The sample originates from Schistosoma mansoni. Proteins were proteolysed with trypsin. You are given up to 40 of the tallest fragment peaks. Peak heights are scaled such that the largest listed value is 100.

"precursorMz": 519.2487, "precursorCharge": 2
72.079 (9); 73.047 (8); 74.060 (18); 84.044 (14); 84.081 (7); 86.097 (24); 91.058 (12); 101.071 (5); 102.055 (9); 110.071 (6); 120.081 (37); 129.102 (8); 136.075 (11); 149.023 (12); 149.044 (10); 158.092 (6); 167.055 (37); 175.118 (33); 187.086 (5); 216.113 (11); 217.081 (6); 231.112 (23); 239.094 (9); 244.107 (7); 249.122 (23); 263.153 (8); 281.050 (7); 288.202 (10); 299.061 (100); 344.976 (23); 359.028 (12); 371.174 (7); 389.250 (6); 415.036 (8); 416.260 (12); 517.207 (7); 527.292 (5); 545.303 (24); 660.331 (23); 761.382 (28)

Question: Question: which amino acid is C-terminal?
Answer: Arginine (R)

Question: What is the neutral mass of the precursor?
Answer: 1036.483 Da, from (m/z − 1.00728) × 2.

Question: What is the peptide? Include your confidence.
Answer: EFTDEQLR
Reliability: near certain

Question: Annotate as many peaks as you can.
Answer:
74.060,T immonium
84.044,E-H2O immonium
86.097,L/I immonium
101.071,Q immonium
102.055,a1
120.081,F immonium
158.092,y1-NH3
175.118,y1
249.122,a2
288.202,y2
416.260,y3
527.292,y4-H2O
545.303,y4
660.331,y5
761.382,y6

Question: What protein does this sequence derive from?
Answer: Transgelin (A0A913KVP0), residues 152 to 159 (other genes whose proteins hold it: 2).

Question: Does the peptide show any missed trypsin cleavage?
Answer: No missed sites.

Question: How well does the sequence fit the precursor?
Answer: m/z calculated: 519.2485. Resulting error: +0.3 ppm.